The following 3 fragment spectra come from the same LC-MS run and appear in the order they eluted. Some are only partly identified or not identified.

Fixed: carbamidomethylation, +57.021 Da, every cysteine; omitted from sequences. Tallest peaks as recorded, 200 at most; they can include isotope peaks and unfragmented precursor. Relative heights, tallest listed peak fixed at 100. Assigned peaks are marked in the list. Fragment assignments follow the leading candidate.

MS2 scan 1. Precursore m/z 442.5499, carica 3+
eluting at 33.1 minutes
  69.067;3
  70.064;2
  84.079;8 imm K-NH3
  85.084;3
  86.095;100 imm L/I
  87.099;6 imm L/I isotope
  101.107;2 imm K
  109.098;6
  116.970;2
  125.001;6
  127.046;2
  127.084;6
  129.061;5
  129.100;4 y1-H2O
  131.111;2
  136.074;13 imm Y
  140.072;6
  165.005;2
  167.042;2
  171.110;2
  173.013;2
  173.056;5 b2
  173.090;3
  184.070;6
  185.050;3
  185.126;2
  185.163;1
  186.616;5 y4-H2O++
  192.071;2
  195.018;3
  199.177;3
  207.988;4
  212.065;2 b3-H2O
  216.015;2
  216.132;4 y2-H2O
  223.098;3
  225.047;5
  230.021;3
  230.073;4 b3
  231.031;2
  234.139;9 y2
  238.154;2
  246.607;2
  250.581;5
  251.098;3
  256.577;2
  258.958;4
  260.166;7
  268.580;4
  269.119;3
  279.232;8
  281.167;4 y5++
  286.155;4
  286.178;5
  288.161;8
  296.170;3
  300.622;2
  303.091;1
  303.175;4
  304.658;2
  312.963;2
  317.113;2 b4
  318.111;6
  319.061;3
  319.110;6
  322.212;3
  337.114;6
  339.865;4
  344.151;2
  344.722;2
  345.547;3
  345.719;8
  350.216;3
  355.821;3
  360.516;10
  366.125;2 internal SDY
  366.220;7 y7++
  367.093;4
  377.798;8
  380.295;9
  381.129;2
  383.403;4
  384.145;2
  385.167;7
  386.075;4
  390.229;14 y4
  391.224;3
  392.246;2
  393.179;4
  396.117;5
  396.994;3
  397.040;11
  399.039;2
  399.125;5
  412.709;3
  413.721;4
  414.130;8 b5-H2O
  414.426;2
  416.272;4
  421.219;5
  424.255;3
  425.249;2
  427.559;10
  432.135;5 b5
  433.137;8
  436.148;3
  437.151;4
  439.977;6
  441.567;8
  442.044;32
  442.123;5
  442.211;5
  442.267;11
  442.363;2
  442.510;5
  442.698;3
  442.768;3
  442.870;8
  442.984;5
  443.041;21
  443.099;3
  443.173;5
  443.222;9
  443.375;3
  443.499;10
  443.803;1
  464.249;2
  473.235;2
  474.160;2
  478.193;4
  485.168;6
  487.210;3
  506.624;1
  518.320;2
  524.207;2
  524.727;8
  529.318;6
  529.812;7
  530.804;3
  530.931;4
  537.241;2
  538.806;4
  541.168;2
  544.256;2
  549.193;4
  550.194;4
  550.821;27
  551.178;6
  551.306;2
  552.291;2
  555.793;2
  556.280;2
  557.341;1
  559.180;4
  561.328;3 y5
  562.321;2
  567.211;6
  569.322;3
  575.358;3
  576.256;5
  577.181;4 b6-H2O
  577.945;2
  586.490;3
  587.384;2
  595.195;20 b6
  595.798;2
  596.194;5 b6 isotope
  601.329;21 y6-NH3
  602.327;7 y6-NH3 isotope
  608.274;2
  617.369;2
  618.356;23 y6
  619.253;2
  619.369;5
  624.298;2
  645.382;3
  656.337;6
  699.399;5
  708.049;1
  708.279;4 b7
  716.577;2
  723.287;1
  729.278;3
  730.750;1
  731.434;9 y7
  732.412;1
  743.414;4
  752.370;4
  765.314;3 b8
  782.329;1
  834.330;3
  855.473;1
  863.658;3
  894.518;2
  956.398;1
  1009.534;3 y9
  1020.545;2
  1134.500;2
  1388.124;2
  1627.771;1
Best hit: DGGSDYLGK[Carbamyl]GVSK, probability 90%
Modifications: carbamylation on K9; Intensity explained: 31%; Cleavages seen: 9 of 12; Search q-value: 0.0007; Residues the ladder does not order: D1-G2, G10-V11, S12-K13

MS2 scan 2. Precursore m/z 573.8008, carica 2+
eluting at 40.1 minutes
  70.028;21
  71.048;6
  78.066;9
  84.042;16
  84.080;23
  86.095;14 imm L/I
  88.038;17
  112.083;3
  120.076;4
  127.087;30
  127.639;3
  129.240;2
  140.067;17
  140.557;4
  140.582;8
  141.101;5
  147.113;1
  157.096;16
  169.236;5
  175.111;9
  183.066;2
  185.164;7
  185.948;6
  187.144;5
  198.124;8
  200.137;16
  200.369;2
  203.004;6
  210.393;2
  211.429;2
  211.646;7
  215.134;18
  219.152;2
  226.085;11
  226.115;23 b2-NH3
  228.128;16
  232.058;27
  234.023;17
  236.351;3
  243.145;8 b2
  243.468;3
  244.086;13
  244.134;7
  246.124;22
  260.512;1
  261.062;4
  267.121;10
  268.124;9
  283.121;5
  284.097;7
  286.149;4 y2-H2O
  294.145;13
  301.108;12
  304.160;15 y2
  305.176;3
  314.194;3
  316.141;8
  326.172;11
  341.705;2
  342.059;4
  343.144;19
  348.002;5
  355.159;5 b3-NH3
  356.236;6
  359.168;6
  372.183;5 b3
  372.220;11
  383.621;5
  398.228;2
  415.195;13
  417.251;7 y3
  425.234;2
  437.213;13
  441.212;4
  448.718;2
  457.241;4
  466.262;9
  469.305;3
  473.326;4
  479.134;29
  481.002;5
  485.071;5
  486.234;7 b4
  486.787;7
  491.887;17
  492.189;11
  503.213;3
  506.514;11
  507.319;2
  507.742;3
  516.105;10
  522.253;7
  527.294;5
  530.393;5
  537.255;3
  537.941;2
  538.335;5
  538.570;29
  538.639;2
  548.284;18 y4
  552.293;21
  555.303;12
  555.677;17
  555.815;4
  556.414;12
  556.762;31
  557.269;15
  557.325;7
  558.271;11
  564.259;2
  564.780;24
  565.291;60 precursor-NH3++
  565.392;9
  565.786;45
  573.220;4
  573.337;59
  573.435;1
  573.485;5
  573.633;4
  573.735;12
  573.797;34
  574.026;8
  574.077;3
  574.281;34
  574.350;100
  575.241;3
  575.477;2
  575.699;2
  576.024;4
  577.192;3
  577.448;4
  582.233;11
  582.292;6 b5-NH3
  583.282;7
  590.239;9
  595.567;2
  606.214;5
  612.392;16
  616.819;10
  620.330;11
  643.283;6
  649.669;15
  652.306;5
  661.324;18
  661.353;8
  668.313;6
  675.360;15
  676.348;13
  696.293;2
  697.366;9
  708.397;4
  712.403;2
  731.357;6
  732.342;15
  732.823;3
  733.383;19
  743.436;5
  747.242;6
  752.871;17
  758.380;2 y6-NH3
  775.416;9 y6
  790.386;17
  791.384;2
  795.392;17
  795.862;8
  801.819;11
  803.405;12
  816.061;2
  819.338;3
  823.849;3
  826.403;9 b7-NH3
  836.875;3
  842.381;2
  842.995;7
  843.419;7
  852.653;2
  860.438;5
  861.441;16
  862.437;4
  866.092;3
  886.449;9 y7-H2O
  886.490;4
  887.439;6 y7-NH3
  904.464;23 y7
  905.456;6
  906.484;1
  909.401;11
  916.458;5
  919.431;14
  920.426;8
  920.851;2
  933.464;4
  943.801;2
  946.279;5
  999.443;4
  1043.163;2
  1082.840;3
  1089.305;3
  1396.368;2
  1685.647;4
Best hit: K[Carbamyl]AENLMLER, probability 65%

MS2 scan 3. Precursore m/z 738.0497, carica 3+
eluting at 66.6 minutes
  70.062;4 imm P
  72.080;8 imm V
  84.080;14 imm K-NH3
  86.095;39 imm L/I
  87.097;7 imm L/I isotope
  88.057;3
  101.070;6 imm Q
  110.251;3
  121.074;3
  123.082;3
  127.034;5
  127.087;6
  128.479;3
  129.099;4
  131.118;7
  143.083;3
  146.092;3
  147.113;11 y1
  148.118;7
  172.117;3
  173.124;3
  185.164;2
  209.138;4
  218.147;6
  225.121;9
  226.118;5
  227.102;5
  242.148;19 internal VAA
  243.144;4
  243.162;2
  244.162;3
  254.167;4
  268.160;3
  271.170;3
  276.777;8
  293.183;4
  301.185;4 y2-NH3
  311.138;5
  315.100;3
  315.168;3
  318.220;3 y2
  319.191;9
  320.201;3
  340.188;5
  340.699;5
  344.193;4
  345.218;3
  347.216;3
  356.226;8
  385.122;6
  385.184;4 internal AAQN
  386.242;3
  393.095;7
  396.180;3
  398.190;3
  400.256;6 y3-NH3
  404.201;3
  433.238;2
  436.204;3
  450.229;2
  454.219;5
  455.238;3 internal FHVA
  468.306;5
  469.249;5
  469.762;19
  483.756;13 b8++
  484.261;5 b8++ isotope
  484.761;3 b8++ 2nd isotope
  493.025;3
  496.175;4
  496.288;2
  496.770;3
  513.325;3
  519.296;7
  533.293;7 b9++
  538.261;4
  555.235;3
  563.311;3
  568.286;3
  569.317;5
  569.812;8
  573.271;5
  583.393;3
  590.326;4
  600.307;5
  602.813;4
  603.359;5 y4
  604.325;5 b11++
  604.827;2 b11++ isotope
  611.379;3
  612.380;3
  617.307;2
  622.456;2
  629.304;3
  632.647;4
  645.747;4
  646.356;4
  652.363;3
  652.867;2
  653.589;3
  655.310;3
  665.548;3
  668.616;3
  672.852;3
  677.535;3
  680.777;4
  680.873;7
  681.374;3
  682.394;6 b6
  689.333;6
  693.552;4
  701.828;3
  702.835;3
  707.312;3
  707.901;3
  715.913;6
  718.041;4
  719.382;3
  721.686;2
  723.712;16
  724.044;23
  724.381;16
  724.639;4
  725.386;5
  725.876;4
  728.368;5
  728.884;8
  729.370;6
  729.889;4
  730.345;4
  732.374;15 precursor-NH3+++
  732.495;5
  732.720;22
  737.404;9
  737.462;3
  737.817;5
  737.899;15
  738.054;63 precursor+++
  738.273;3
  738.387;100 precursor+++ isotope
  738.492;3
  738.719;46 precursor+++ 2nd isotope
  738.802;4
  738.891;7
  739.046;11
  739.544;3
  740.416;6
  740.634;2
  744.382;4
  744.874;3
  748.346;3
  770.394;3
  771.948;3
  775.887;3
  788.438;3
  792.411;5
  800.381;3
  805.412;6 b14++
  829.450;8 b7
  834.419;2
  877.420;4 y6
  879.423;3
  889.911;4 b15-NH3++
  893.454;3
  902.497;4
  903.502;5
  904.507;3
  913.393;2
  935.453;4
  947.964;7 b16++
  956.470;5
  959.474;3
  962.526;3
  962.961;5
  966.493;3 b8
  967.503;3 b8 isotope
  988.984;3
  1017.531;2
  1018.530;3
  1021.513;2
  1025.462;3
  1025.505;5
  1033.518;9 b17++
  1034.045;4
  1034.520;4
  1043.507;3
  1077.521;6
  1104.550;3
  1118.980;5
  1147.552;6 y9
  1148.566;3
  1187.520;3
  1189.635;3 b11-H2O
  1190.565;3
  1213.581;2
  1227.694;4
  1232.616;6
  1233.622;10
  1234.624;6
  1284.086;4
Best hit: SLLRPDFHVAAQNCWVK[Carbamyl]K, probability 90%
Modifications: carbamylation on K17; Intensity explained: 37%; Cleavages seen: 9 of 17; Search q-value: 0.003; Residues the ladder does not order: S1-D6, N13-C14, W15-V16

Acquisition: The sample under study is from Morus alba. Morus alba cell suspension cultures were elicited with methyl-beta-cyclodextrin plus methyl jasmonate to study stilbene biosynthesis. Elicited and control cultures were sampled over a time course, and label-free proteomics was run at 24, 48 and 72 hours alongside RNA-seq used to reannotate the genome. Experimental condition: material: suspension culture cells; extract: total protein, phenol extraction, tryptic digest. The proteins underwent trypsin digestion. Which instrument and fragmentation? 6550 iFunnel Q-TOF LC/MS and CID.